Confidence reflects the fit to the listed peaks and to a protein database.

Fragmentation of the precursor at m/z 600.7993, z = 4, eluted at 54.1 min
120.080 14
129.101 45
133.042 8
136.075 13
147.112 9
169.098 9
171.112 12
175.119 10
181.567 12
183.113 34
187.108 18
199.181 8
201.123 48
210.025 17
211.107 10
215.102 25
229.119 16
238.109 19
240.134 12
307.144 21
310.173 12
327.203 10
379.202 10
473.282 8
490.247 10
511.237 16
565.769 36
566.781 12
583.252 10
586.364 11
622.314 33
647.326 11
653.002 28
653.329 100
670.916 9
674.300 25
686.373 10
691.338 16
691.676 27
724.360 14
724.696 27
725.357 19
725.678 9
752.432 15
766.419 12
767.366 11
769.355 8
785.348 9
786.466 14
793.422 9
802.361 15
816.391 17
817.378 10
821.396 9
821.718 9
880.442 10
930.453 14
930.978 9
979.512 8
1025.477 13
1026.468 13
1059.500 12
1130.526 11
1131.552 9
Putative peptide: EVVDPTKC[Carbamidomethyl]N[Deamidated]LLAEKQYGFC[Carbamidomethyl]K, leaning or EVVDPTKC[Carbamidomethyl]NLLAEKQYGFC[Carbamidomethyl]K as its M+1 isotope, doubtful
From protein: Alpha-2-HS-glycoprotein (AHSG, P12763) | Taxon: Bos taurus | Precursor neutral mass: 2399.168 Da
Fragment assignments (first sequence):
120.080 14 Imm-F
129.101 45 y1-H2O+
133.042 8 unknown
136.075 13 Imm-Y
147.112 9 y1+
169.098 9 unknown
171.112 12 unknown
175.119 10 unknown
181.567 12 unknown
183.113 34 unknown
187.108 18 VD-CO internal
199.181 8 unknown
201.123 48 a2+
210.025 17 unknown
211.107 10 b2-H2O+
215.102 25 VD internal
229.119 16 b2+
238.109 19 unknown
240.134 12 unknown
307.144 21 y2+
310.173 12 b3-H2O+
327.203 10 PTK internal
379.202 10 unknown
473.282 8 unknown
490.247 10 unknown
511.237 16 y4+
565.769 36 y9++
566.781 12 unknown
583.252 10 unknown
586.364 11 unknown
622.314 33 y10++
647.326 11 unknown
653.002 28 unknown
653.329 100 y16+++
670.916 9 unknown
674.300 25 y5+
686.373 10 unknown
691.338 16 unknown
691.676 27 y17+++
724.360 14 unknown
724.696 27 y18+++
725.357 19 unknown
725.678 9 unknown
752.432 15 unknown
766.419 12 unknown
767.366 11 unknown
769.355 8 unknown
785.348 9 y6-NH3+
786.466 14 unknown
793.422 9 unknown
802.361 15 y6+
816.391 17 y13++
817.378 10 unknown
821.396 9 unknown
821.718 9 unknown
880.442 10 y14++
930.453 14 y7+
930.978 9 unknown
979.512 8 unknown
1025.477 13 unknown
1026.468 13 b9-H2O+
1059.500 12 y8+
1130.526 11 y9+
1131.552 9 unknown

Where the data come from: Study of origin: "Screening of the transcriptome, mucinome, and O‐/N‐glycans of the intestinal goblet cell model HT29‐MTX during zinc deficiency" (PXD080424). This one is from Homo sapiens. Digestion protease: trypsin. Mass spectrometer: Orbitrap Eclipse. Fragmentation method: HCD.